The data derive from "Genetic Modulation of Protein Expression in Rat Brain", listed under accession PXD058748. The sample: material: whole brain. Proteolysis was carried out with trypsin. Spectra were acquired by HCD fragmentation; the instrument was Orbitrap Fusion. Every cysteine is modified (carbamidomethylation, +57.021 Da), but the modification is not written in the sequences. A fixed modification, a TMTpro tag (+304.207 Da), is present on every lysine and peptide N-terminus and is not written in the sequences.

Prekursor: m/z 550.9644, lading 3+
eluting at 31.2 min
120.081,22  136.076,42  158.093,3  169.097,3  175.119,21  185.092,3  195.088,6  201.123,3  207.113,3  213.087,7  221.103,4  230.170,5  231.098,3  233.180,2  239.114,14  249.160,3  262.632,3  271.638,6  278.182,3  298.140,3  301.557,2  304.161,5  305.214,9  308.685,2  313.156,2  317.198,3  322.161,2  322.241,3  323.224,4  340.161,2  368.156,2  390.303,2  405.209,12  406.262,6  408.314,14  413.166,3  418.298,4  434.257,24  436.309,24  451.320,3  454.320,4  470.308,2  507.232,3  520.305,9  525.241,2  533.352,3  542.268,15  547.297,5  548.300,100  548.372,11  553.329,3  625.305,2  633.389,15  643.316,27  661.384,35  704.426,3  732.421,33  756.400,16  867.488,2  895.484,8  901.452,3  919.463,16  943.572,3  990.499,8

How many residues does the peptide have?
Its length is 11 residues.

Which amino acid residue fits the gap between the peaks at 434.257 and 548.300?
Taking the difference yields 114.043, in agreement with asparagine (N), residue mass 114.043.

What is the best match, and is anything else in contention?
ENIAYLTHTER
Estimated probability: 0.99

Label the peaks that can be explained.
136.076: imm(Y)
158.093: y1-NH3+
175.119: y1+
213.087: internal TE-H2O
221.103: internal TH-H2O
231.098: internal TE
239.114: internal TH
262.632: y4-H2O++
271.638: y4++
304.161: y2+
305.214: intact tag
313.156: y5-H2O++
322.161: y5++
340.161: internal THT
368.156: internal HTE
405.209: y3+
406.262: a1+
434.257: b1+
520.305: a2+
525.241: y4-NH3+
542.268: y4+
548.300: b2+
625.305: y5-H2O+
633.389: a3+
643.316: y5+
661.384: b3+
704.426: a4+
732.421: b4+
756.400: y6+
867.488: a5+
895.484: b5+
901.452: y7-H2O+
919.463: y7+
990.499: y8+